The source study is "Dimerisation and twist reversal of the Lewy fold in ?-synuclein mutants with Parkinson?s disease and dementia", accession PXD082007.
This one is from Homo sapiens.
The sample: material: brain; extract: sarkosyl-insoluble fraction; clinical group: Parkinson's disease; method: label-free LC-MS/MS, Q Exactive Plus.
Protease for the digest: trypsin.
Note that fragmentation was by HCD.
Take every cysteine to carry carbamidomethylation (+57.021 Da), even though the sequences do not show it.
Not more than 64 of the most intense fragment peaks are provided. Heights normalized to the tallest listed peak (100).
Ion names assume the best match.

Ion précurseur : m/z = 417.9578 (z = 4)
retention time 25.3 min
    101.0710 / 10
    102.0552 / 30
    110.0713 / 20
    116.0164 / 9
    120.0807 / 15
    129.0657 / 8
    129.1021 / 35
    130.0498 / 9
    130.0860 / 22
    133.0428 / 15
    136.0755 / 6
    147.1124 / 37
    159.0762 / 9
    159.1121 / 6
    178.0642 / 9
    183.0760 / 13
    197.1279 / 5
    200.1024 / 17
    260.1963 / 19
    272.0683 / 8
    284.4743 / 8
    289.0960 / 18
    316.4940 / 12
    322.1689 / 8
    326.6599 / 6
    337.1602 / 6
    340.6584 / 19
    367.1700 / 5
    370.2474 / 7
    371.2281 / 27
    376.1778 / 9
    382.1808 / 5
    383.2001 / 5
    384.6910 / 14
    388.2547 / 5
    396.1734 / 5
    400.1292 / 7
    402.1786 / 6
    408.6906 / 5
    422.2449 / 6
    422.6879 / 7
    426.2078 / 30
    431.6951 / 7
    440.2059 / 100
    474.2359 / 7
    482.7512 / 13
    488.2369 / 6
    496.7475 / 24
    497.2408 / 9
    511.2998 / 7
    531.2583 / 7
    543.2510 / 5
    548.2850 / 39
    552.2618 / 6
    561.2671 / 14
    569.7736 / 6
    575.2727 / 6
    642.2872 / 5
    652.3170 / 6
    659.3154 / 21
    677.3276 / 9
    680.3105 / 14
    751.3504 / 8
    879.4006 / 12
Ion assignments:
m/z 147.1124: y1 +K
m/z 260.1963: y2 +L
m/z 388.2547: y3 +Q
m/z 548.2850: y4 +C
m/z 677.3276: y5 +E
m/z 200.1024: b2 +AQ
m/z 337.1602: b3 +H
m/z 751.3504: b6 +ERE
m/z 376.1778: b6^2
m/z 879.4006: b7 +Q
m/z 440.2059: b7^2
m/z 496.7475: b8^2 +L
m/z 561.2671: b9^2 +E
m/z 129.1021: y1-H2O
m/z 130.0860: y1-NH3
m/z 371.2281: y3-NH3
m/z 531.2583: y4-NH3
m/z 659.3154: y5-H2O
m/z 183.0760: b2-NH3
m/z 367.1700: b6-H2O^2
m/z 431.6951: b7-NH3^2
m/z 488.2369: b8-NH3^2
m/z 552.2618: b9-H2O^2
m/z 289.0960: internal-CQ
m/z 402.1786: internal-CQL
m/z 543.2510: internal-EREQ
m/z 101.0710: immonium Q
m/z 102.0552: immonium E
m/z 110.0713: immonium H
m/z 133.0428: immonium C(cam)
Top hit: AQHEREQLECQLK
Match probability: 0.99
Molecular formula: C68H113N23O24S | Calculated monoisotopic mass: 1667.8050 Da | Mass error: -1.7 ppm | Matched intensity: 64% | Bonds covered: 9 of 12 | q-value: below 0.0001 | Protein's organism: Homo sapiens | Precursor neutral mass: 1667.802 Da | Stretches of unproven order: A1-Q2, E4-E6